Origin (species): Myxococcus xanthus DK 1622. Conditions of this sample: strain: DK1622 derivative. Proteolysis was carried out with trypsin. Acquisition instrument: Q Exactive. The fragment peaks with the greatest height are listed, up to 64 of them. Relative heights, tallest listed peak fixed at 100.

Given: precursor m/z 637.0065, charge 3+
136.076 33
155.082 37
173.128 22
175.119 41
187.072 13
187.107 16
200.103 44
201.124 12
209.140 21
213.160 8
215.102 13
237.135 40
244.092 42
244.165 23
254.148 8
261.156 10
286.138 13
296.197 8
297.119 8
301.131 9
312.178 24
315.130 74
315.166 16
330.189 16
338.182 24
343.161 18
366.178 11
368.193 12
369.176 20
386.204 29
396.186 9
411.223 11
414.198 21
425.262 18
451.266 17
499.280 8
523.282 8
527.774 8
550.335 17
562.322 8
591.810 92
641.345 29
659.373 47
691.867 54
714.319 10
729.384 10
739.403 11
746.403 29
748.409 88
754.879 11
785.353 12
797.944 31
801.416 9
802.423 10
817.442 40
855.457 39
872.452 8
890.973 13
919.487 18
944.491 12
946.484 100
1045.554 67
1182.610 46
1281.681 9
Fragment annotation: 173.13: TV-CO internal | 175.12: y1 | 187.07: AD internal | 187.11: DV-CO internal | 200.10: b3 | 201.12: TV internal | 209.14: VH-CO internal | 213.16: VL internal | 215.10: DV internal | 237.14: VH internal | 244.09: GAD internal | 286.14: ADV internal | 297.12: b4-H2O | 312.18: y2 | 315.13: b4 | 330.19: y5^2+ | 338.18: TVH internal | 343.16: GADV internal | 366.18: HVE internal | 386.20: a5 | 396.19: b5-H2O | 414.20: b5 | 425.26: y3 | 451.27: LTVH internal | 523.28: y9^2+ | 562.32: y4 | 591.81: y10^2+ | 641.35: y11^2+ | 659.37: y5 | 691.87: y12^2+ | 729.38: y6-NH3 | 739.40: y13-H2O^2+ | 746.40: y6 | 748.41: y13^2+ | 797.94: y14^2+ | 817.44: y7 | 855.46: y15^2+ | 890.97: y16^2+ | 919.49: y17^2+ | 946.48: y8 | 1045.55: y9 | 1182.61: y10 | 1281.68: y11
Proposed peptide: AGADVLTVHVEASPHLHR, probability 99%
Chemical formula: C83H133N27O25; Theoretical neutral mass: 1907.9966 Da; Matched intensity: 82%